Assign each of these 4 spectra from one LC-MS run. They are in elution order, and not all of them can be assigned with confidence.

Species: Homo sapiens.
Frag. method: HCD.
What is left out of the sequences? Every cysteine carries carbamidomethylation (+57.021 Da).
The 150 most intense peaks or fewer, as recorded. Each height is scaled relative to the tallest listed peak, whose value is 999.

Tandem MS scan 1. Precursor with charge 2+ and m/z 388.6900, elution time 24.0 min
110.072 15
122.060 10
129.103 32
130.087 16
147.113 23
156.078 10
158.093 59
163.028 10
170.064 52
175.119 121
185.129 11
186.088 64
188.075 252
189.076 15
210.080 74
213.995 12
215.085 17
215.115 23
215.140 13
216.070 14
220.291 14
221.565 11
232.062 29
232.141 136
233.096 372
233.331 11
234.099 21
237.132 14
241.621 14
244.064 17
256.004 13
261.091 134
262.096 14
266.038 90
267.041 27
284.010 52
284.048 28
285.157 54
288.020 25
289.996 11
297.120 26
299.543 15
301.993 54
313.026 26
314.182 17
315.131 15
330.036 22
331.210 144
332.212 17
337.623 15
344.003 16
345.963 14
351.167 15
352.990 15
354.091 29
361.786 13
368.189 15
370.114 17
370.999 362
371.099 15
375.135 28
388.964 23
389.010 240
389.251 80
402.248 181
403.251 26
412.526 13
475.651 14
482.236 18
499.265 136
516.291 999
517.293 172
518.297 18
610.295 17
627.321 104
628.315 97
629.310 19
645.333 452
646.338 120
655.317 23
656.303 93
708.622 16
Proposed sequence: MENAVGR
Confidence: 90%
Other contenders: nothing close
Labelled peaks:
y1-17	158.093
y1	175.119
int(NA)	186.088
y2-17	215.115
y2	232.141
a2	233.096
a2 13C	234.099
b2	261.091
b2 13C	262.096
int(NAV)	285.157
int(ENA-18)	297.120
y3-17	314.182
int(ENA)	315.131
y3	331.210
y3 13C	332.212
b3	375.135
y4	402.248
y4 13C	403.251
y5-17	499.265
y5	516.291
y5 13C	517.293
y5 13C2	518.297
y6-18	627.321
y6	645.333
y6 13C	646.338

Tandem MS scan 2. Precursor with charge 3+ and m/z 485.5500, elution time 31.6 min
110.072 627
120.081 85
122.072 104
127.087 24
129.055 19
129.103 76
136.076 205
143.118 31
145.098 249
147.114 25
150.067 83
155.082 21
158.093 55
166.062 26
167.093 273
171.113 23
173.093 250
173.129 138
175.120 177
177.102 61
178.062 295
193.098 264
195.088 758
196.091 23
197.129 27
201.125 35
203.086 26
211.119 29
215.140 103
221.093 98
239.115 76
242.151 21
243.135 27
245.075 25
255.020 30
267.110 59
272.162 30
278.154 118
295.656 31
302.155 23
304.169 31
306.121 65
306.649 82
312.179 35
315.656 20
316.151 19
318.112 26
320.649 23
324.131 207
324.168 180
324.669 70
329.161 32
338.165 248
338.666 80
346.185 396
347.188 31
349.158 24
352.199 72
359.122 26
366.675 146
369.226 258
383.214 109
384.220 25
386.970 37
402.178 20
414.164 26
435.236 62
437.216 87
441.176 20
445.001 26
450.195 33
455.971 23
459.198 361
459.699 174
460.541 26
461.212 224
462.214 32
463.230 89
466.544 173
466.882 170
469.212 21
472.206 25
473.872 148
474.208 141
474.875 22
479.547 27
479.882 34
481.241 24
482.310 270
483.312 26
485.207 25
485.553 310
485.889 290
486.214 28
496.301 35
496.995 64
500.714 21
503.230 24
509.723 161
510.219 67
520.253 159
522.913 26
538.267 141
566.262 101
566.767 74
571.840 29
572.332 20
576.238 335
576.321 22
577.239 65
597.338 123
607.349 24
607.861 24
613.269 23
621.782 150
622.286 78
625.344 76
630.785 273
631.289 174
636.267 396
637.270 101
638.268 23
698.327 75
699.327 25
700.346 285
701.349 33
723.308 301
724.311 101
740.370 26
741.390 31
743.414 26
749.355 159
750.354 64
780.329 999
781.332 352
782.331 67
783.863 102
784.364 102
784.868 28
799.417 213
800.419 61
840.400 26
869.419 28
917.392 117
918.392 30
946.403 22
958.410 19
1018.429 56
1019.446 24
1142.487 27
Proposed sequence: GHEITHGFDDNGR
Confidence: 90%
Other contenders: nothing close
Labelled peaks:
imm H	110.072
imm F	120.081
y1-17	158.093
a2	167.093
y1	175.120
b2	195.088
b2 13C	196.091
int(IT-18)	197.129
int(TH-28)	211.119
int(IT)	215.140
int(TH)	239.115
int(EI)	243.135
int(HE)	267.110
b3-18	306.121
b3	324.131
y3-17	329.161
b6^2+	338.165
b6^2+ 13C	338.666
y3	346.185
y3 13C	347.188
int(ITH)	352.199
b7^2+	366.675
b4	437.216
y8-18^2+	450.195
y8^2+	459.198
y8^2+ 13C	459.699
y4	461.212
y4 13C	462.214
y12^3+	466.544
y12^3+ 13C	466.882
parent-18^3+	479.547
parent-17^3+	479.882
int(HEIT)	481.241
parent^3+	485.553
parent^3+ 13C	485.889
y9-18^2+	500.714
y9^2+	509.723
b5-18	520.253
b5	538.267
y10^2+	566.262
y10^2+ 13C	566.767
y5	576.238
y5 13C	577.239
y11-18^2+	621.782
y11-18^2+ 13C	622.286
y11^2+	630.785
y11^2+ 13C	631.289
y6	723.308
y6 13C	724.311
y7	780.329
y7 13C	781.332
y7 13C2	782.331
y8	917.392
y8 13C	918.392
y9	1018.429

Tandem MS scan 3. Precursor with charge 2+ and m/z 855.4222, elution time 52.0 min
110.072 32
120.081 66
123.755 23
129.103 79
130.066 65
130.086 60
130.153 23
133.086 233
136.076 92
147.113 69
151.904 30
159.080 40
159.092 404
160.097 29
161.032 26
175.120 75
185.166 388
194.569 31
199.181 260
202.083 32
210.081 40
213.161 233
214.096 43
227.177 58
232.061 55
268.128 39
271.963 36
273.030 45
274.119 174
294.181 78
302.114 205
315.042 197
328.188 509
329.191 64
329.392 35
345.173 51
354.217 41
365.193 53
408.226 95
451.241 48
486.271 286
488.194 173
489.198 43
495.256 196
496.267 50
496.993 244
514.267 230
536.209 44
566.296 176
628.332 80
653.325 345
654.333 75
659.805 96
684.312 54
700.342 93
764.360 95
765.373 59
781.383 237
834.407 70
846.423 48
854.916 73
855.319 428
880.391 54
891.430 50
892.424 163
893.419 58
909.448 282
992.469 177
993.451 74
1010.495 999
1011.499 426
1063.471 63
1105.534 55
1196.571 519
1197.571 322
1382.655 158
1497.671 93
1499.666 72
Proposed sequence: LVDWWTQQSASNFK
Confidence: 99%
Other contenders: nothing close
Labelled peaks:
imm F	120.081
y1-18	129.103
y1-17	130.086
y1	147.113
imm W	159.092
imm W 13C	160.097
a2	185.166
int(SN)	202.083
b2	213.161
int(DW-28)	274.119
y2	294.181
int(DW)	302.114
b3	328.188
b3 13C	329.191
y3	408.226
a4	486.271
int(DWW)	488.194
int(DWW) 13C	489.198
y4	495.256
b4	514.267
y5	566.296
y6	653.325
y6 13C	654.333
b5	700.342
y7-17	764.360
y7	781.383
parent-18^2+	846.423
y8-18	891.430
y8-17	892.424
y8-17 13C	893.419
y8	909.448
y9-18	992.469
y9-17	993.451
y9	1010.495
y9 13C	1011.499
y10	1196.571
y10 13C	1197.571
y11	1382.655
y12	1497.671

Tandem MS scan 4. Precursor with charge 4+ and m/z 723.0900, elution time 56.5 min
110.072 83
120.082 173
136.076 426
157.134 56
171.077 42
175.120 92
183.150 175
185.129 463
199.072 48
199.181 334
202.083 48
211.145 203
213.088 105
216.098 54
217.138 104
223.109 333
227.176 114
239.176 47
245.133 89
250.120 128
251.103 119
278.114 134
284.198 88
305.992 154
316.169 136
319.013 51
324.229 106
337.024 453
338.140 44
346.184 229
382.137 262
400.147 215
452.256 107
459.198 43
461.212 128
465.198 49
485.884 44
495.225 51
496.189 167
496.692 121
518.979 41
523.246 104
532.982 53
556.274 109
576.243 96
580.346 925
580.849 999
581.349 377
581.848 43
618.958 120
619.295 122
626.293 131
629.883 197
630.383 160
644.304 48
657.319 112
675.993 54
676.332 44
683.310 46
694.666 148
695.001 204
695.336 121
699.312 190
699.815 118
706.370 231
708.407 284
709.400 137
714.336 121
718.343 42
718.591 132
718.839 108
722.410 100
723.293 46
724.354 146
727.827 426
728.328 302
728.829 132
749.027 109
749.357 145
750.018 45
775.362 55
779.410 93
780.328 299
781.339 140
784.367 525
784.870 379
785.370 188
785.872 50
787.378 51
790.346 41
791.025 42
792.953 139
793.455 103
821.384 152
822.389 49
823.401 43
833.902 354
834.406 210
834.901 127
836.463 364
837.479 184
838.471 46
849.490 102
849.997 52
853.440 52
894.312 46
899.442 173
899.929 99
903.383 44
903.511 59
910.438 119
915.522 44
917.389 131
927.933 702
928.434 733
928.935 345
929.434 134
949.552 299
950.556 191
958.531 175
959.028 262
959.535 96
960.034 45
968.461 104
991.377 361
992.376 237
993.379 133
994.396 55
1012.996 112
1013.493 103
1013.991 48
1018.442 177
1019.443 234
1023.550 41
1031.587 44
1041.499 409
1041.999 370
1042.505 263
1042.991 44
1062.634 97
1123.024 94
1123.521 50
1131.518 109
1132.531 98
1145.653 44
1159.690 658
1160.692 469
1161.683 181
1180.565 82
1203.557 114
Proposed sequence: QSNSLNYGGIGMVIGHEITHGFDDNGR picked at isotope +1
Confidence: 50%
Other contenders: QSNSLN[Deamidated]YGGIGMVIGHEITHGFDDNGR (15%); Q[Deamidated]SNSLNYGGIGMVIGHEITHGFDDNGR (15%); QSN[Deamidated]SLNYGGIGMVIGHEITHGFDDNGR (10%)
Labelled peaks for the leading candidate:
imm H	110.072
imm F	120.082
imm Y	136.076
y1	175.120
b2-17	199.072
b2	216.098
int(YGG)	278.114
y3	346.184
b4-17	400.147
y8^2+	459.198
y4	461.212
y14^3+	523.246
y15^3+	556.274
y5	576.243
y17^3+	618.958
y17^3+ 13C	619.295
b6-18	626.293
b6	644.304
y20^3+	694.666
y20^3+ 13C	695.001
y20^3+ 13C2	695.336
y12^2+	699.312
y12^2+ 13C	699.815
parent-18^4+	718.343
parent-17^4+	718.591
parent-17^4+ 13C	718.839
y13^2+	727.827
y13^2+ 13C	728.328
y13^2+ 13C2	728.829
y21^3+	749.027
y21^3+ 13C	749.357
y14-18^2+	775.362
y7	780.328
y14^2+	784.367
y14^2+ 13C	784.870
y14^2+ 13C2	785.370
y14^2+ 13C3	785.872
b7-17	790.346
y15^2+	833.902
y15^2+ 13C	834.406
y15^2+ 13C2	834.901
y8	917.389
y17^2+	927.933
y17^2+ 13C	928.434
y17^2+ 13C2	928.935
y17^2+ 13C3	929.434
y19^2+	1012.996
y19^2+ 13C	1013.493
y19^2+ 13C2	1013.991
y9	1018.442
y9 13C	1019.443
y20^2+	1041.499
y20^2+ 13C	1041.999
y20^2+ 13C2	1042.505
y21^2+	1123.024
y21^2+ 13C	1123.521
y10	1131.518
y10 13C	1132.531